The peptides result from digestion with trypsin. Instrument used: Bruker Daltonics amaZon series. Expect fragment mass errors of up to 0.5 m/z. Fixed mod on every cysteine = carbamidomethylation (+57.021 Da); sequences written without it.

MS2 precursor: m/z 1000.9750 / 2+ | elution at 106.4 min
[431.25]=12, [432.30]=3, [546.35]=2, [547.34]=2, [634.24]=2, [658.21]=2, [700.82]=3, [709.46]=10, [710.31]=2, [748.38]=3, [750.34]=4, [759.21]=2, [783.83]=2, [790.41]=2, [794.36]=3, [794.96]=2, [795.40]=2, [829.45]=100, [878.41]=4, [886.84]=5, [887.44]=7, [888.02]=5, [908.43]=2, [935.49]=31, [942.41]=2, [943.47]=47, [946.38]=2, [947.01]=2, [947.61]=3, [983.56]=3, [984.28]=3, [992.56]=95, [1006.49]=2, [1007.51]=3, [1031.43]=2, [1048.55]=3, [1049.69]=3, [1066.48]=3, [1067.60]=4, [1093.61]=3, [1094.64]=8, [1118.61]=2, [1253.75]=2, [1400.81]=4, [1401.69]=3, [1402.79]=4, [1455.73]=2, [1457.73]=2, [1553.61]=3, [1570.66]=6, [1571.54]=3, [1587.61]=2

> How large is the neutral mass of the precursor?
Using (m/z − 1.00728) × 2, the mass is 1999.935 Da.

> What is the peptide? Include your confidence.
DIDASVFCSAPEYDKQR (99%)

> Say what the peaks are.
431.25 = y3, 432.30 = y3 isotope, 546.35 = y4, 547.34 = y9^2, 700.82 = y11^2, 709.46 = y5, 710.31 = y5 isotope, 748.38 = b7, 750.34 = y12^2, 829.45 = y14^2, 886.84 = y15^2, 908.43 = b8, 935.49 = y7, 943.47 = y16^2, 1006.49 = y8, 1048.55 = b10-H2O, 1066.48 = b10, 1093.61 = y9, 1455.73 = b13, 1553.61 = b14-NH3, 1570.66 = b14, 1571.54 = b14 isotope